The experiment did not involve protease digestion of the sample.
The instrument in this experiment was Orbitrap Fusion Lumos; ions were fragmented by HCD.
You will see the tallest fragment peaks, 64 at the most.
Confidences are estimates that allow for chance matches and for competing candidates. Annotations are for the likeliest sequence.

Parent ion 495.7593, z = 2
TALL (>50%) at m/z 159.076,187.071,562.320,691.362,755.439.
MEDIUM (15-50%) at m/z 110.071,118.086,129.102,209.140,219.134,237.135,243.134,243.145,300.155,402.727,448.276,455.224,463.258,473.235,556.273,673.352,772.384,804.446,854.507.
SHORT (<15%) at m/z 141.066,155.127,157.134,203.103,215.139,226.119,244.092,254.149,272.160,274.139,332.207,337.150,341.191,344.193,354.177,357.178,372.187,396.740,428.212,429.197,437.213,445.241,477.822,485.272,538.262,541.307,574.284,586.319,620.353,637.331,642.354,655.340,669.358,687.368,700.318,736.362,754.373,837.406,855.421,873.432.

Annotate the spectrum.
691.362: y6 | 159.076: a2 | 187.071: b2 | 562.320: y5 | 673.352: y6-H2O | 804.446: y7 | 118.086: y1 | 402.727: y7++ | 300.155: b3 | 473.235: int(ENKT) | 219.134: y2 | 448.276: y4 | 243.145: int(NK) | 243.134: int(IE) | 772.384: b7 | 372.187: int(ENK) | 215.139: int(IE-CO) | 754.373: b7-H2O | 855.421: b8-H2O | 354.177: int(ENK-H2O) | 485.272: int(IENK) | 873.432: b8 | 344.193: int(NKT) | 445.241: int(NKTT) | 272.160: a3 | 429.197: b4 | 244.092: int(EN) | 357.178: int(IEN) | 428.212: b8-H2O++ | 203.103: int(TT)

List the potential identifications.
DAIENKTTV
Confidence in the match: 0.99

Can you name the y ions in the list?
y1, y2, y4, y5, y6 and y7.

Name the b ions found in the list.
b2, b3, b4, b7 and b8.

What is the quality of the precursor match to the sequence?
Calculated m/z 495.7587 implies an error of +1.1 ppm.